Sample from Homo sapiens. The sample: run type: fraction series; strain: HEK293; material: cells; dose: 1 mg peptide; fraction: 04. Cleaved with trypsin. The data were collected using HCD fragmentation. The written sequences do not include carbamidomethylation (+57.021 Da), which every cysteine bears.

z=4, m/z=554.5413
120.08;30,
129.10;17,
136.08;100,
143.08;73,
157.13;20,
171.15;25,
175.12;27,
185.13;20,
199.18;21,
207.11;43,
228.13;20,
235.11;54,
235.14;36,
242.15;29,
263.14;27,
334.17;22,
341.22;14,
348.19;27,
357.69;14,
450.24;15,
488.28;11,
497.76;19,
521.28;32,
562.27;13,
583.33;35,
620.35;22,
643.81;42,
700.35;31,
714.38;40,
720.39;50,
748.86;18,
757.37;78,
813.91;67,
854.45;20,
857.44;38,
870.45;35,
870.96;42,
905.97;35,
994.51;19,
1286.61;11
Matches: {"[Carbamyl]-VVYALLNLYEHHHSAHLR": "99%"}
Modifications: carbamylation on the N-terminus; Precursor error: -3.9 ppm; Share of listed intensity explained: 81%; Bond coverage: 14 of 17; Protein match: Lanosterol synthase (LSS, P48449); Protein positions: 295-312; Measured neutral mass: 2214.136 Da; Residues whose order the peaks leave open: S14-L17
Peak identities: y1 at 175.12 | y5 at 583.33 | y6 at 720.39 | y7 at 857.44 | y8 at 994.51 | y8++ at 497.76 | y9++ at 562.27 | y10 at 1286.61 | y10++ at 643.81 | y11++ at 700.35 | y12++ at 757.37 | y13++ at 813.91 | y14++ at 870.45 | y15++ at 905.97 | b1 at 143.08 | b2 at 242.15 | y12-NH3++ at 748.86 | int(AL-CO) at 157.13 | int(AL) at 185.13 | int(YA-CO) at 207.11 | int(LN) at 228.13 | int(YA) at 235.11 | int(VY-CO) at 235.14 | int(VY) at 263.14 | int(VYA) at 334.17 | int(LLN) at 341.22 | int(YAL) at 348.19 | imm Y at 136.08 | y14++ M+1 at 870.96